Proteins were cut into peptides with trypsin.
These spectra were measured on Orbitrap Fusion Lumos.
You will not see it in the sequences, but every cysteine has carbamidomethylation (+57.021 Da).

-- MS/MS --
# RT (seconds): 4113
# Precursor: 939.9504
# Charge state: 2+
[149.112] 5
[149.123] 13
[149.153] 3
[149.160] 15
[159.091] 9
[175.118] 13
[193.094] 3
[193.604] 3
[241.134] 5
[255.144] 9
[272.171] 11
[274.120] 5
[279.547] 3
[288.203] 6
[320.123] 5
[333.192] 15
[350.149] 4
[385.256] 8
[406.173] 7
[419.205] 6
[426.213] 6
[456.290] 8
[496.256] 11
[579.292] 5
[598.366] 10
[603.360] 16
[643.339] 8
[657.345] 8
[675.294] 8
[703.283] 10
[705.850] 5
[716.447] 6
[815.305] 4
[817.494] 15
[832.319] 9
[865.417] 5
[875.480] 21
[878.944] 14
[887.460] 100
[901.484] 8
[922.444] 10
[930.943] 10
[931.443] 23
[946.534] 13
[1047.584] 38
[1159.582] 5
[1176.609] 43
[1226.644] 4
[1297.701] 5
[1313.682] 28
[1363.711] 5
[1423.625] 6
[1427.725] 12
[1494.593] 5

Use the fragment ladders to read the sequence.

The precursor ion (m/z 939.9504, charge 2+) has a neutral mass of 1877.886 Da.

y series, read from the C-terminus, starting from water plus a proton (19.018):
y1 175.118: +156.100 = R
y2 272.171: +97.053 = P
y3 385.256: +113.085 = L/I
y4 456.290: +71.034 = A
y5 603.360: +147.070 = F
y6 716.447: +113.087 = L/I
y7 817.494: +101.047 = T
y8 946.534: +129.040 = E
y9 1047.584: +101.050 = T
y11 1313.682: +266.098 = a mass that would fit E + H
y12 1427.725: +114.043 = N
Whole peptide (MH+) minus the last y ion: 451.17 = unidentified residues

b fragments, read from the N-terminus, starting with one proton (1.007):
b ion 703.283: +702.276 = unidentified residues
b ion 832.319: +129.036 = E
b ion 1423.625: +591.306 = unidentified residues

Joining the ladders at b 703.283 and y 1313.682: 137.06 = H

Together the steps give [451.17]NHETETLFALPR, with each open stretch written as its mass. Read L as L or I.

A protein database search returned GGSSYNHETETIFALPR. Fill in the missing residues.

451.17: GGSSY, 451.170 by calculation
Peptide mass: 1877.891 Da (calculated).

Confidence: 0.99
Peak annotations:
175.118: y1
255.144: y2-NH3
272.171: y2
385.256: y3
456.290: y4
603.360: y5
657.345: y11 2+
703.283: b7
705.850: y12-NH3 2+
716.447: y6
817.494: y7
832.319: b8
930.943: prec-H2O 2+
931.443: prec-NH3 2+
946.534: y8
1047.584: y9
1313.682: y11
1423.625: b13
1427.725: y12